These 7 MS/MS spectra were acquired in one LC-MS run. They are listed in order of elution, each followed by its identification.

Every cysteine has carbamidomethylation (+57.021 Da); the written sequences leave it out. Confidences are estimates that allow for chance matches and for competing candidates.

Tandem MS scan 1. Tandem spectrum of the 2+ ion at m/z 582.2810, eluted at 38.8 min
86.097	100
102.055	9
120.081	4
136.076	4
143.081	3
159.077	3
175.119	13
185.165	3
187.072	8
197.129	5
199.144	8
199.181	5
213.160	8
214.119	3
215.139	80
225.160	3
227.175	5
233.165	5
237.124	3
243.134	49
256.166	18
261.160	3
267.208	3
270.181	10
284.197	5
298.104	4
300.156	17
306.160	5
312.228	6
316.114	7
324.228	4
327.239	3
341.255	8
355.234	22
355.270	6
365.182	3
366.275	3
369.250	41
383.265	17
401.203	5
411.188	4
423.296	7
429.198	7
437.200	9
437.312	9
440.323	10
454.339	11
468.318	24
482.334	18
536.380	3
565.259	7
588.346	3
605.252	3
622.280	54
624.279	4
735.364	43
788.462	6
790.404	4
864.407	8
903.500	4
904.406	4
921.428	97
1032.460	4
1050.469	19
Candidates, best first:
1) LEGELGQMMR | secure
Bonds covered: 9 of 9
Protein: Slr0848 protein (slr0848, Q55436)
Precursor neutral mass: 1162.547 Da
Ions assigned: {"86.097": "imm. L/I", "102.055": "imm. E", "159.077": "EG-CO internal", "175.119": "y1", "187.072": "EG internal", "215.139": "a2", "243.134": "b2", "298.104": "EGE-H2O internal", "300.156": "b3", "306.160": "y2", "316.114": "EGE internal", "401.203": "a4", "411.188": "b4-H2O", "429.198": "b4", "437.200": "y3", "565.259": "y4", "605.252": "y5-NH3", "622.280": "y5", "735.364": "y6", "864.407": "y7", "904.406": "y8-NH3", "921.428": "y8", "1032.460": "y9-H2O", "1050.469": "y9"}

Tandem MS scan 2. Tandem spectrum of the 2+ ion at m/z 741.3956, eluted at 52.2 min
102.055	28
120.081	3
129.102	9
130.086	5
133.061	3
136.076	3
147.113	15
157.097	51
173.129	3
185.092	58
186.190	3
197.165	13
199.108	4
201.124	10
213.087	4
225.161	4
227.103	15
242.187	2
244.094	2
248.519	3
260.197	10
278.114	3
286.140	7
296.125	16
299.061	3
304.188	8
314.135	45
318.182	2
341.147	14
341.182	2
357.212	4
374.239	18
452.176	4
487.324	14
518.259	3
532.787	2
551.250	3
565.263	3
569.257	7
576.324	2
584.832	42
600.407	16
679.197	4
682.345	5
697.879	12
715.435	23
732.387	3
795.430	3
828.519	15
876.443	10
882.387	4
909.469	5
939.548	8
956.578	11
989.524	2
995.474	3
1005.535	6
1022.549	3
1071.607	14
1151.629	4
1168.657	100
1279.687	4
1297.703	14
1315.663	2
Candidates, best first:
1) SPEPDQLDLLNLK | secure
Bonds covered: 12 of 12
Protein: Slr1724 protein (slr1724, P73856)
Precursor neutral mass: 1480.777 Da
Ions assigned: {"102.055": "imm. E", "129.102": "y1-H2O", "130.086": "y1-NH3", "147.113": "y1", "157.097": "a2", "185.092": "b2", "199.108": "PE-CO internal", "213.087": "PD internal", "227.103": "PE internal", "242.187": "y2-H2O", "244.094": "DQ internal", "260.197": "y2", "286.140": "a3", "296.125": "b3-H2O", "314.135": "b3", "341.147": "PDQ internal", "357.212": "y3-NH3", "374.239": "y3", "487.324": "y4", "569.257": "PDQLD internal", "576.324": "y10-NH3++", "584.832": "y10++", "600.407": "y5", "682.345": "PDQLDL internal", "697.879": "y12++", "715.435": "y6", "732.387": "p-H2O++", "828.519": "y7", "882.387": "b8", "939.548": "y8-NH3", "956.578": "y8", "995.474": "b9", "1071.607": "y9", "1151.629": "y10-NH3", "1168.657": "y10", "1279.687": "y11-H2O", "1297.703": "y11"}

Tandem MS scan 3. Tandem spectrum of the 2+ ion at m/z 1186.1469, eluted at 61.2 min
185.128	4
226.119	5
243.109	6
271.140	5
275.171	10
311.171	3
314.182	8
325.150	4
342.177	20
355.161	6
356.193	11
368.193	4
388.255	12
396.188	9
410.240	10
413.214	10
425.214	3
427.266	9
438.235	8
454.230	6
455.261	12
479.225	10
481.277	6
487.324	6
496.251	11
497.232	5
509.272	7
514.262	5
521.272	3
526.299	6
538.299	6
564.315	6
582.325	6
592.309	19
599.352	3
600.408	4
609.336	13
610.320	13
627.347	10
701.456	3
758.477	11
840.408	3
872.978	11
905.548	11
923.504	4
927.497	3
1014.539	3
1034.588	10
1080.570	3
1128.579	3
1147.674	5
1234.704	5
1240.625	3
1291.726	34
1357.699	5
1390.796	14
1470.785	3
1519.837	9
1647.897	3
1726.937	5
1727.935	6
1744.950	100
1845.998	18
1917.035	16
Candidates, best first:
1) IAGNVATPQEVGSLEFGTLVLGAK | secure
Bonds covered: 19 of 23
Protein: carbonic anhydrase (icfA, Q55136)
Precursor neutral mass: 2370.279 Da
Ions assigned: {"185.128": "b2", "226.119": "PQ internal", "243.109": "AGN internal", "271.140": "GNV internal", "275.171": "y3", "342.177": "AGNV internal", "355.161": "PQE internal", "356.193": "b4", "388.255": "y4", "427.266": "a5", "438.235": "b5-NH3", "454.230": "PQEV internal", "455.261": "b5", "487.324": "y5", "509.272": "b6-NH3", "526.299": "b6", "599.352": "a7", "600.408": "y6", "609.336": "b7-H2O", "610.320": "b7-NH3", "627.347": "b7", "701.456": "y7", "758.477": "y8", "872.978": "y17++", "905.548": "y9", "923.504": "y18++", "1034.588": "y10", "1080.570": "b11", "1147.674": "y11", "1234.704": "y12", "1291.726": "y13", "1390.796": "y14", "1519.837": "y15", "1647.897": "y16", "1726.937": "y17-H2O", "1727.935": "y17-NH3", "1744.950": "y17", "1845.998": "y18", "1917.035": "y19"}

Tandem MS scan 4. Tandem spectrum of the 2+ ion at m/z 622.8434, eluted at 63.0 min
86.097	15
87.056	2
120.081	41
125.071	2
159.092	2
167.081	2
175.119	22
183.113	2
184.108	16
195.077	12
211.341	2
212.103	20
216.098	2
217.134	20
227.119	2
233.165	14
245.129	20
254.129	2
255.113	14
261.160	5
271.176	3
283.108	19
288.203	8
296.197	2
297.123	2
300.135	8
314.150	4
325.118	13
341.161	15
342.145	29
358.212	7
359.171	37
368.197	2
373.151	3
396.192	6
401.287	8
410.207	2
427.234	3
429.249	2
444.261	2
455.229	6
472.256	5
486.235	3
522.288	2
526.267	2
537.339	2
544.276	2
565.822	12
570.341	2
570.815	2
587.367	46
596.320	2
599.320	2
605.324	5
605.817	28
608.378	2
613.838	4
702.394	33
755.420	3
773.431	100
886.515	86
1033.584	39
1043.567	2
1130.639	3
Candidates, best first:
1) NPFLADWLIR | secure
Bonds covered: 9 of 9
Protein: Lipid II isoglutaminyl synthase (glutamine-hydrolyzing) subunit GatD (gatD, P73734)
Precursor neutral mass: 1243.672 Da
Ions assigned: {"86.097": "imm. L/I", "87.056": "a1", "120.081": "imm. F", "159.092": "imm. W", "175.119": "y1", "184.108": "a2", "195.077": "b2-NH3", "212.103": "b2", "217.134": "PF-CO internal", "233.165": "FL-CO internal", "245.129": "PF internal", "261.160": "FL internal", "271.176": "y2-NH3", "288.203": "y2", "341.161": "b3-H2O", "342.145": "b3-NH3", "358.212": "PFL internal", "359.171": "b3", "373.151": "ADW internal", "401.287": "y3", "429.249": "PFLA internal", "444.261": "a4", "455.229": "b4-NH3", "472.256": "b4", "486.235": "LADW internal", "526.267": "b5-NH3", "544.276": "PFLAD internal", "565.822": "y9++", "570.341": "y4-NH3", "587.367": "y4", "613.838": "p-H2O++", "702.394": "y5", "755.420": "y6-H2O", "773.431": "y6", "886.515": "y7", "1033.584": "y8", "1130.639": "y9"}

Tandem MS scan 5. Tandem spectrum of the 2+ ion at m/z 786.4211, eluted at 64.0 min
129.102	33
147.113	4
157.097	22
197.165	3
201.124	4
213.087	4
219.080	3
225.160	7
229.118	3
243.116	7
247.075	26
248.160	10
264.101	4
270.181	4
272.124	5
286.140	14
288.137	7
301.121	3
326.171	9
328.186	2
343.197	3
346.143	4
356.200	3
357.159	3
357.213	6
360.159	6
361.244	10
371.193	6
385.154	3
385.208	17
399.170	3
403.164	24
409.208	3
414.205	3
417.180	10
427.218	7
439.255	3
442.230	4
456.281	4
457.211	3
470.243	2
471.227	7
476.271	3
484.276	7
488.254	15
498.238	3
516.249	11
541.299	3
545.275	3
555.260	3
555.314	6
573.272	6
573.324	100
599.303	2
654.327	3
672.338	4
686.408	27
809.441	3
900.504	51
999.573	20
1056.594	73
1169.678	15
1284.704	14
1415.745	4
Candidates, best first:
1) GVMDLGVDVLPDLTK | secure
Bonds covered: 12 of 14
Protein: Glutamate--ammonia ligase (glnN, P77970)
Precursor neutral mass: 1570.828 Da
Ions assigned: {"129.102": "a2", "147.113": "y1", "157.097": "b2", "201.124": "DL-CO internal", "213.087": "PD internal", "219.080": "MD-CO internal", "229.118": "DL internal", "247.075": "MD internal", "248.160": "y2", "270.181": "LGV internal", "272.124": "GVD internal", "286.140": "DLG internal", "288.137": "b3", "326.171": "LPD internal", "328.186": "DVL internal", "346.143": "VMD internal", "360.159": "MDL internal", "361.244": "y3", "371.193": "GVDV internal", "385.154": "b4-H2O", "385.208": "DLGV internal", "403.164": "b4", "417.180": "MDLG internal", "427.218": "PDLT internal", "439.255": "LPDL internal", "476.271": "y4", "488.254": "a5", "498.238": "b5-H2O", "516.249": "b5", "545.275": "a6", "555.260": "b6-H2O", "555.314": "y5-H2O", "573.272": "b6", "573.324": "y5", "654.327": "b7-H2O", "672.338": "b7", "686.408": "y6", "900.504": "y8", "999.573": "y9", "1056.594": "y10", "1169.678": "y11", "1284.704": "y12", "1415.745": "y13"}

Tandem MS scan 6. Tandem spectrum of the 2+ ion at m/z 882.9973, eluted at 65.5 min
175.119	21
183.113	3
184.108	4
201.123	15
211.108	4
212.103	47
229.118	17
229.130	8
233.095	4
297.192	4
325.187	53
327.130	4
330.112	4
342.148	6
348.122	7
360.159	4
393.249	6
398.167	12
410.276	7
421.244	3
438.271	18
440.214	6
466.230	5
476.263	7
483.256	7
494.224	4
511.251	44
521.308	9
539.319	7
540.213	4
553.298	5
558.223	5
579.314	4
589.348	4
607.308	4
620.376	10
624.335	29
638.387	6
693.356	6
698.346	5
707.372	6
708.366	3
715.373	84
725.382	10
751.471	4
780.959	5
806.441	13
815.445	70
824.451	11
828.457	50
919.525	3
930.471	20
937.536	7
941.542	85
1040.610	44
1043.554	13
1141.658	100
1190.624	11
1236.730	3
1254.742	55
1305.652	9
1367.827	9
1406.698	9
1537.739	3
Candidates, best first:
1) ADPNLLTVILPQSLDR | secure
Bonds covered: 8 of 15
Protein: Slr1926 protein (slr1926, P74478)
Precursor neutral mass: 1763.980 Da
Ions assigned: {"175.119": "y1", "183.113": "TV-H2O internal", "184.108": "PN-CO internal", "201.123": "TV internal", "212.103": "PN internal", "325.187": "PNL internal", "327.130": "DPN internal", "398.167": "b4", "438.271": "PNLL internal", "440.214": "DPNL internal", "483.256": "a5", "494.224": "b5-NH3", "511.251": "b5", "539.319": "PNLLT internal", "607.308": "b6-NH3", "624.335": "b6", "638.387": "PNLLTV internal", "698.346": "y6-NH3", "707.372": "b7-H2O", "715.373": "y6", "725.382": "b7", "780.959": "y14-H2O++", "806.441": "b8-H2O", "824.451": "b8", "828.457": "y7", "919.525": "b9-H2O", "937.536": "b9", "941.542": "y8", "1040.610": "y9", "1141.658": "y10", "1236.730": "y11-H2O", "1254.742": "y11", "1367.827": "y12"}
Probable second peptide in the scan: EVMTDFLDPEIGLMR (2+, m/z 883.43): b2 229.118, b3 360.159, y4 476.263, y5 589.348, y7 815.445, y8 930.471, y9 1043.554, y10 1190.624, y11 1305.652, y12 1406.698, y13 1537.739

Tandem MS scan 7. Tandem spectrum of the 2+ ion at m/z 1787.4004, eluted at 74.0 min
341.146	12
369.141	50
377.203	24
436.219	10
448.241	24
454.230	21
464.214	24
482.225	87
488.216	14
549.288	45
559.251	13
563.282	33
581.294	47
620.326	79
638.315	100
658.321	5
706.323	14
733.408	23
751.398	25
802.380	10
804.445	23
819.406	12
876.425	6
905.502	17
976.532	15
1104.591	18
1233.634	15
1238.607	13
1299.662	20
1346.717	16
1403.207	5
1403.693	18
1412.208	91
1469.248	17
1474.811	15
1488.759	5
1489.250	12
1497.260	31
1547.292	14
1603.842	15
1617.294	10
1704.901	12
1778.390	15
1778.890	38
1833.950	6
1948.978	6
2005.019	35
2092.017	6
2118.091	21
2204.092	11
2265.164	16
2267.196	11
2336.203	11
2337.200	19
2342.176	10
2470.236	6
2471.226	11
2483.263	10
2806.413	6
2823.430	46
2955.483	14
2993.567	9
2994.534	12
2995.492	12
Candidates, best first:
1) (-17.03)-QGAELVGLPENFAFLGNETEKLEQATAIATATEK | secure
Bonds covered: 25 of 33
Protein: Deaminated glutathione amidase (sll0601, P55175)
Precursor neutral mass: 3572.786 Da
Ions assigned: {"341.146": "a4", "369.141": "b4", "377.203": "y3", "448.241": "y4", "454.230": "a5", "464.214": "b5-H2O", "482.225": "b5", "488.216": "PENF internal", "549.288": "y5", "559.251": "PENFA internal", "563.282": "b6-H2O", "581.294": "b6", "620.326": "y6", "638.315": "b7", "706.323": "PENFAF internal", "733.408": "y7", "751.398": "b8", "804.445": "y8", "905.502": "y9", "976.532": "y10", "1104.591": "y11", "1233.634": "y12", "1238.607": "b12", "1346.717": "y13", "1403.207": "y26-H2O++", "1403.693": "y26-NH3++", "1412.208": "y26++", "1474.811": "y14", "1488.759": "y28-NH3++", "1489.250": "y28-NH3++ M+1", "1497.260": "y28++", "1603.842": "y15", "1704.901": "y16", "1778.390": "p-H2O++", "1778.890": "p-NH3++", "1833.950": "y17", "2005.019": "y19", "2118.091": "y20", "2265.164": "y21", "2336.203": "y22", "2337.200": "y22 M+1", "2470.236": "b23", "2471.226": "b23 M+1", "2483.263": "y23", "2823.430": "y26"}

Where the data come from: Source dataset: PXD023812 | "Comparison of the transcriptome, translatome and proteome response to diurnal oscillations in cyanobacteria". Sample: Synechocystis sp. PCC 6803 substr. GT-I. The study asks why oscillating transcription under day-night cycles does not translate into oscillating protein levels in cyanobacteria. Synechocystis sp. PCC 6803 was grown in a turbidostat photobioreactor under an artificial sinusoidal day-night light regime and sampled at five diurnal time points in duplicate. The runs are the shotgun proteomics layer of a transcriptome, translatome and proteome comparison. Sample details: strain: PCC 6803 substrain GT-I; material: cells; medium: BG-11; setting: turbidostat photobioreactor, artificial day-night light regime, 7% CO2. The proteins had been digested by trypsin. The measurements used Q Exactive HF as the mass spectrometer and HCD for fragmentation.